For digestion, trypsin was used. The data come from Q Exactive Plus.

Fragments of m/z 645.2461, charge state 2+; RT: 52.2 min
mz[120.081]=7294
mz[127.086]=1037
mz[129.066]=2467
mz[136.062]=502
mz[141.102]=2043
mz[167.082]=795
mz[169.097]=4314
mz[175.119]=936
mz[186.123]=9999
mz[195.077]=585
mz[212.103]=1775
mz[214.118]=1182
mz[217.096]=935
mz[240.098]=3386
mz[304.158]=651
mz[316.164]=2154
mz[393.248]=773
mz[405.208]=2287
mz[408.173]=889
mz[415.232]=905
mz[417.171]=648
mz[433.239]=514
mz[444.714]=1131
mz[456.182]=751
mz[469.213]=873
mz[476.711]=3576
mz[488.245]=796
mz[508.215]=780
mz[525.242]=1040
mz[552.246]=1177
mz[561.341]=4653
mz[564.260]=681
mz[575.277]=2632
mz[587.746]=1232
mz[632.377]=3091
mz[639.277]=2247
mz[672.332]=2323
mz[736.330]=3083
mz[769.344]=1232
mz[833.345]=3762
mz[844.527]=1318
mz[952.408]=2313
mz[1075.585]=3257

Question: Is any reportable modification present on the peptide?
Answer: Yes, it bears cyclisation to pyroglutamate on the N-terminus, phosphorylation on S4 and oxidation on M7.

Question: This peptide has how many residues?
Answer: A total of 10 residues.

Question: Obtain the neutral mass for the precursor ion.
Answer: Neutral mass = 2 × (m/z − 1.00728) = 1288.478 Da.

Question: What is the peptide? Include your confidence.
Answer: [Gln->pyro-Glu]-QQFS[Phospho]PSM[Oxidation]TER
Chance of being right: 0.99

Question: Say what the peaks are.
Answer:
y1: 175.119
y2: 304.158
y3: 405.208
y4: 552.246
y5: 639.277
y6: 736.330
b2: 240.098
y4-CH4SO: 488.245
y5-CH4SO: 575.277
y6-CH4SO: 672.332
y8-H3PO4: 952.408
y8-H3PO4²⁺: 476.711
b4-H3PO4: 456.182
a2: 212.103
Imm-F: 120.081

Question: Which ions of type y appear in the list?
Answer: y1, y2, y3, y4, y5 and y6.

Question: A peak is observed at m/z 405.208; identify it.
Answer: m/z 405.208, ion y3, the last 3 residues (TER), charge 1+.

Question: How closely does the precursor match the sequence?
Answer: Error -1.5 ppm vs. calculated m/z 645.2470.